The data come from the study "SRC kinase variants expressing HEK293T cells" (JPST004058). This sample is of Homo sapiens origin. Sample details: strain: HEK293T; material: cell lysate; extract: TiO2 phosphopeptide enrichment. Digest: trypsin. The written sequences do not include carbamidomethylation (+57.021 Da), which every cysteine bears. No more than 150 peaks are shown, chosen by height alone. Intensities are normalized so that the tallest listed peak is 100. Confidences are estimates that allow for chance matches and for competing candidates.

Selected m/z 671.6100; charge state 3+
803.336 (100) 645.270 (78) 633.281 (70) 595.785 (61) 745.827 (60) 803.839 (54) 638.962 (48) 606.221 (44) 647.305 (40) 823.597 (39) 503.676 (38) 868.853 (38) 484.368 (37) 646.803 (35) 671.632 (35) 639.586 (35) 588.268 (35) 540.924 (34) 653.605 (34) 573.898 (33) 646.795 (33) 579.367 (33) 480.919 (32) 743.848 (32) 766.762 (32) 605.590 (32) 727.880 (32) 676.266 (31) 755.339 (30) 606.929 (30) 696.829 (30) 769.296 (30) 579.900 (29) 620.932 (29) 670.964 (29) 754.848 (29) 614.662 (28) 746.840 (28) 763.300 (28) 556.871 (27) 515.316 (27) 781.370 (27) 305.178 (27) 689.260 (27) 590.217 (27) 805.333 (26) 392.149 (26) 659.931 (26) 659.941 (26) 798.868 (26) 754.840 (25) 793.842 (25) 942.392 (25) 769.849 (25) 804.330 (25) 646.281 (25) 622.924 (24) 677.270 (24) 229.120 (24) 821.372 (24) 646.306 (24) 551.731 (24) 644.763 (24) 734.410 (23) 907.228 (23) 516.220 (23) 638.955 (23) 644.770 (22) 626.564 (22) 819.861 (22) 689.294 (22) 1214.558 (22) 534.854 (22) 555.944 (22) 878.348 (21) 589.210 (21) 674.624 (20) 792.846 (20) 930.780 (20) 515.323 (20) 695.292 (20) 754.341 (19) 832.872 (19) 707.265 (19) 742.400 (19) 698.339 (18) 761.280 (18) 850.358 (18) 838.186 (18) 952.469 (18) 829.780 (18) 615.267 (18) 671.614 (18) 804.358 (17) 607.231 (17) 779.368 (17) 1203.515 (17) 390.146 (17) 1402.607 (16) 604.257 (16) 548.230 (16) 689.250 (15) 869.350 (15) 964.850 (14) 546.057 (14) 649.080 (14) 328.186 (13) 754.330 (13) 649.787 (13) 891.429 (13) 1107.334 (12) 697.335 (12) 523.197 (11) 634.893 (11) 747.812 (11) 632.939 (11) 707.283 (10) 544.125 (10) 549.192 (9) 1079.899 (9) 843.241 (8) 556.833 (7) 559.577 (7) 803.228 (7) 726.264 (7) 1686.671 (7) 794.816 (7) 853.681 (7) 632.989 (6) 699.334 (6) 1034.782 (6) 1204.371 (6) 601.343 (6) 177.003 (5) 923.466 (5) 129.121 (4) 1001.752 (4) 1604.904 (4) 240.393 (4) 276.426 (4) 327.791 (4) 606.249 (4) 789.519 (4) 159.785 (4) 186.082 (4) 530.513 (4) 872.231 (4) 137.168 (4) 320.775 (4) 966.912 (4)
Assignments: 803.336 y14(2+) | 595.785 y11-H3PO4(2+) | 745.827 y13(2+) | 803.839 y14(2+) isotope | 606.221 b5-H2O | 647.305 y12-H3PO4(2+) 2nd isotope | 868.853 y15(2+) | 646.803 y12-H3PO4(2+) isotope | 755.339 y14-H3PO4(2+) 2nd isotope | 696.829 y13-H3PO4(2+) | 754.848 y14-H3PO4(2+) isotope | 515.316 y5 | 305.178 y3 | 754.840 y14-H3PO4(2+) isotope | 942.392 y16(2+) | 646.306 y12-H3PO4(2+) | 551.731 y9(2+) | 638.955 prec-H3PO4(3+) | 644.770 y11(2+) | 819.861 y15-H3PO4(2+) | 695.292 y12(2+) | 754.341 y14-H3PO4(2+) | 707.265 b6-H2O | 779.368 y7 | 390.146 b3-H2O | 869.350 y15(2+) isotope | 697.335 y13-H3PO4(2+) isotope | 794.816 y14-NH3(2+)
Matches:
#1 EFMDTTGERS(ph)PS(ph)PLTGK (confidence 0.99)
Modifications: phosphorylation on S10 and phosphorylation on S12 | Formula: C78H127N21O35P2S | Theoretical neutral mass: 2011.7999 Da | Species: Homo sapiens | Order not fixed by the main ion series: G7-E8, R9-S10, P11-S12, P13-L14, T15-K17